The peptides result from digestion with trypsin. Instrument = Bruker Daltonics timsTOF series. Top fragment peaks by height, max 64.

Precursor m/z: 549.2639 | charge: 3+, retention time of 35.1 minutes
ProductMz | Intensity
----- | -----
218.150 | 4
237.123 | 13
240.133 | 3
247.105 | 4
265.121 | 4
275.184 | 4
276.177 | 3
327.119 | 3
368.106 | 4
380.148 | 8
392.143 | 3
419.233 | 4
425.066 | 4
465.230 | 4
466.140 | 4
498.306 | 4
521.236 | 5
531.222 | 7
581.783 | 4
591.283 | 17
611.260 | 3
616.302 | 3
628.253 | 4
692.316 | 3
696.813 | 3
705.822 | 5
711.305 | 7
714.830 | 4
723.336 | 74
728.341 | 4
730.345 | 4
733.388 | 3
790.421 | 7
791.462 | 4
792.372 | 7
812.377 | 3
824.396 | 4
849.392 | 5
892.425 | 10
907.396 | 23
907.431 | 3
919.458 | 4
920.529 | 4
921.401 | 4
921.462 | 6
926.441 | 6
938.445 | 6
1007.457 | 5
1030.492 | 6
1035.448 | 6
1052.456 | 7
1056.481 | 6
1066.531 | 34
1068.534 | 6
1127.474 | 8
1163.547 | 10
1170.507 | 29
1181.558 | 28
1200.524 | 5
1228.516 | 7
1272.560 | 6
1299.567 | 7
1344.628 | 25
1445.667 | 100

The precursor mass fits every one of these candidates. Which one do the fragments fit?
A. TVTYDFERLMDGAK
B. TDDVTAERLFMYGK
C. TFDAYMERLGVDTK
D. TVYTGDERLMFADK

A = TVTYDFERLMDGAK.

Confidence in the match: 99%
Peak labels:
1445.667 → y12
723.336 → y12^2+
1066.531 → y9
1181.558 → y10
1344.628 → y11
591.283 → y10^2+
1163.547 → y10-H2O
790.421 → y7
521.236 → y5
705.822 → b12-H2O^2+
218.150 → y2
465.230 → b4
919.458 → y8
714.830 → b12^2+
392.143 → internal DFE